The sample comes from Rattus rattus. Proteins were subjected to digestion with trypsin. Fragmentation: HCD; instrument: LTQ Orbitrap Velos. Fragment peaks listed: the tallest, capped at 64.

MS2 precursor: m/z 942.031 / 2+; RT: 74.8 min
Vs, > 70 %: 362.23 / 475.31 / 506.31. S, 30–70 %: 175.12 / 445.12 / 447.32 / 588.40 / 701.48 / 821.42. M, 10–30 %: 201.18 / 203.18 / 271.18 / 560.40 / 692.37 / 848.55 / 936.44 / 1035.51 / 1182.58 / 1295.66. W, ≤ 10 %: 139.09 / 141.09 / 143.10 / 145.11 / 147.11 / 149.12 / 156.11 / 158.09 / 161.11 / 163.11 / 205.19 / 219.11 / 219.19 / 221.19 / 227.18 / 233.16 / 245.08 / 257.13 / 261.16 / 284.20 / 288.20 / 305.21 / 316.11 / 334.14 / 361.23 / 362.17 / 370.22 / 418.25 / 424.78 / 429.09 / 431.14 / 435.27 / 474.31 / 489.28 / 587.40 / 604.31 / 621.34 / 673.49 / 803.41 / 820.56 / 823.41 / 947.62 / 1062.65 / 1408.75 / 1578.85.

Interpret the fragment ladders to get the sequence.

Precursor record: m/z 942.031 | charge 2+ | neutral mass 1882.047 Da.

The y series is read from the C-terminus and starts from water plus a proton (19.018):
y1 175.12: +156.10 = R
y2 288.20: +113.08 = L/I
y3 435.27: +147.07 = F
y4 506.31: +71.04 = A
y5 621.34: +115.03 = D
y6 692.37: +71.03 = A
y7 821.42: +129.05 = E
y8 936.44: +115.02 = D
y9 1035.51: +99.07 = V
y10 1182.58: +147.07 = F
y11 1295.66: +113.08 = L/I
y12 1408.75: +113.09 = L/I
What is left from the last y ion to MH+: 474.30 = tentatively A + V, or G + L/I, after taking off the terminal +304.21, order unknown

b ions, from the N-terminus, starting at a proton (1.007):
b1 362.23: +361.22 = G with the terminal +304.21
b2 475.31: +113.08 = L/I
b3 588.40: +113.09 = L/I
b4 701.48: +113.08 = L/I
b5 848.55: +147.07 = F
b6 947.62: +99.07 = V
b7 1062.65: +115.03 = D

Matched to (itraq8)-GLLLFVDEADAFLR, 1882.051 Da calc. These steps cannot tell L from I.

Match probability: 0.99
Assigned peaks:
158.09  y(1)-17
175.12  y(1)
219.11  AF internal
227.18  LL internal
233.16  LF-28 internal
245.08  DE internal
261.16  LF internal
271.18  y(2)-17
288.20  y(2)
305.21  whole tag
316.11  DEA internal
334.14  DAF internal
362.17  FVD internal
362.23  b(1)
418.25  y(3)-17
431.14  DEAD internal
435.27  y(3)
447.32  a(2)
475.31  b(2)
489.28  y(4)-17
506.31  y(4)
560.40  a(3)
588.40  b(3)
604.31  y(5)-17
621.34  y(5)
673.49  a(4)
692.37  y(6)
701.48  b(4)
803.41  y(7)-18
820.56  a(5)
821.42  y(7)
848.55  b(5)
936.44  y(8)
947.62  b(6)
1035.51  y(9)
1062.65  b(7)
1182.58  y(10)
1295.66  y(11)
1408.75  y(12)